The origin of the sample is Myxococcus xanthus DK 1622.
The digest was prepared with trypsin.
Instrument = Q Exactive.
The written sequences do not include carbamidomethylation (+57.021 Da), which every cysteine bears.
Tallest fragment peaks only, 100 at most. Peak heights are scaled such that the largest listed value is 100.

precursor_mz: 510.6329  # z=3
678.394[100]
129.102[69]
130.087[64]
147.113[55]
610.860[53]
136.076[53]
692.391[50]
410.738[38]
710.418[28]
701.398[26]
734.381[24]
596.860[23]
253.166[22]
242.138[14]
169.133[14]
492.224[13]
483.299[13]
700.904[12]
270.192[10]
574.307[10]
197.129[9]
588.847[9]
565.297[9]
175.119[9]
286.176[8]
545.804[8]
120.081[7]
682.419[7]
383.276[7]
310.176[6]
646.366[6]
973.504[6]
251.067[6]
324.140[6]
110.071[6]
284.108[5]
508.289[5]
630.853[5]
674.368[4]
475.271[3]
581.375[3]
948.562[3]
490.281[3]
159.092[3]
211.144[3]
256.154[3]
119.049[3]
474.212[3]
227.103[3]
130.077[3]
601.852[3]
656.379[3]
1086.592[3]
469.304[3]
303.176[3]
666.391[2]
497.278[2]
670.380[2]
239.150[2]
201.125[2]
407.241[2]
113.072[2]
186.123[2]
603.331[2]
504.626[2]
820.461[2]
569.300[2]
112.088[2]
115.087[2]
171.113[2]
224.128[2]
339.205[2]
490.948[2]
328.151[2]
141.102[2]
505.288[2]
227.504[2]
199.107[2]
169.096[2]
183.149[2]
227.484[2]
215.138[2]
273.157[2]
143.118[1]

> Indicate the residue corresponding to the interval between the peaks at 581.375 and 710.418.
A gap of 129.043 fits glutamate (E), residue mass 129.043.

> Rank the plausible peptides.
1. LRLPTEVRPTGYK (confidence 99%)

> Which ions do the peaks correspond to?
ion	m/z
imm(R-NH3)	112.09
y1-H2O	129.10
y1-NH3	130.09
imm(Y)	136.08
y1	147.11
internal-PT-CO	171.11
internal-LP-CO	183.15
internal-PT	199.11
internal-LP	211.14
b2-NH3	253.17
b2	270.19
y2	310.18
internal-PTE	328.15
b3	383.28
y7++	410.74
b8++	483.30
precursor-H2O+++	504.63
y5	565.30
y10++	574.31
b5	581.38
b11-H2O++	601.85
b11++	610.86
y11++	630.85
a6	682.42
b12++	692.39
b6	710.42
y7	820.46
b8-NH3	948.56